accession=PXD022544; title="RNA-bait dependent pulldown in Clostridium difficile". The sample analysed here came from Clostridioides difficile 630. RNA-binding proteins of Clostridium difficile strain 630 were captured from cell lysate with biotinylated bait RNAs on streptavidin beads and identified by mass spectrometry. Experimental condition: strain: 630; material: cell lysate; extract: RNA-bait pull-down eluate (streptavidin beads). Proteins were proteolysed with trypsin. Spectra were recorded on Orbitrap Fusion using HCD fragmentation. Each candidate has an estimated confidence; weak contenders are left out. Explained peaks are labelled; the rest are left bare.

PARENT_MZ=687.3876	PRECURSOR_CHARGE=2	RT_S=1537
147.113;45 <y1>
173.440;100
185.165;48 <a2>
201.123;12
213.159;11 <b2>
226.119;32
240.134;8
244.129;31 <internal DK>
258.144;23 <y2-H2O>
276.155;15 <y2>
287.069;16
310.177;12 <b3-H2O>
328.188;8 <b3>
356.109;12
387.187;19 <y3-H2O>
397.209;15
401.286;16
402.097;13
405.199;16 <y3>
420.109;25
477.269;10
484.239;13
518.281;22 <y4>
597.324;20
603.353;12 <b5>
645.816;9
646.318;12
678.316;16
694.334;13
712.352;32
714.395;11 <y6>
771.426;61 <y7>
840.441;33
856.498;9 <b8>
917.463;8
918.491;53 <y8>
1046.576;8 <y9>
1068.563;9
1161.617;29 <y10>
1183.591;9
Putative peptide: IVDKFGPVIEEK [0.99]
Error: +0.3 ppm | Cleavages seen: 9 of 11 | Source protein: Molybdopterin molybdenumtransferase (CD630_20690, Q188D6) | Protein positions: 186-197 | Organism: Clostridioides difficile | Measured neutral mass: 1372.761 Da